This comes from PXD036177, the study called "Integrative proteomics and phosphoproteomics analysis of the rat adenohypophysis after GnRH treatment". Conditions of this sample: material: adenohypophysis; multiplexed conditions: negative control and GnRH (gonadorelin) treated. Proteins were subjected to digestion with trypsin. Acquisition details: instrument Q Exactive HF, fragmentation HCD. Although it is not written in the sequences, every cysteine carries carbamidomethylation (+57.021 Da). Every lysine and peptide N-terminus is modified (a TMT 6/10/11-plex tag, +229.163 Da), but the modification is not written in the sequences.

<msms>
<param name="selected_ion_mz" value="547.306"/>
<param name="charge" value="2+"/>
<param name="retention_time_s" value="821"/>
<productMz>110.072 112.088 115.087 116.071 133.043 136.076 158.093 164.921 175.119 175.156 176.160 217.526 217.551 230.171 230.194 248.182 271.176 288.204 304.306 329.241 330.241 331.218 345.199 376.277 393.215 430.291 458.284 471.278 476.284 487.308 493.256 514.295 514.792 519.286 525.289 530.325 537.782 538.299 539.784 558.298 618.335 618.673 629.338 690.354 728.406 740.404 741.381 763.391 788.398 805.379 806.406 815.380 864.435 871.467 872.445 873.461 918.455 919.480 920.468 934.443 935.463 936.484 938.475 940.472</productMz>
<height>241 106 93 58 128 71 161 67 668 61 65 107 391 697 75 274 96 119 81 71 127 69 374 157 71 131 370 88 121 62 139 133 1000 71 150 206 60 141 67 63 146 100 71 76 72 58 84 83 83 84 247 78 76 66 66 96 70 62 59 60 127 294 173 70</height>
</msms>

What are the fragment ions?
230.17 = intact tag, 175.12 = y1, 806.41 = b6, 158.09 = y1-NH3, 618.34 = b4, 538.30 = precursor-H2O 2+, 476.28 = y4, 288.20 = y2, 112.09 = imm R-NH3, 271.18 = y2-NH3, 471.28 = b3-H2O, 788.40 = b6-H2O, 763.39 = y7, 331.22 = b1, 919.48 = b7

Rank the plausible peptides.
TASETSLR
Reliability: probable

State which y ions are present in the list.
y1, y2, y4 and y7.

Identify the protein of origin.
Sidekick cell adhesion molecule 1 (Sdk1, A0A8I6A427), residues 1279 to 1286; number of other genes with the same peptide: 1.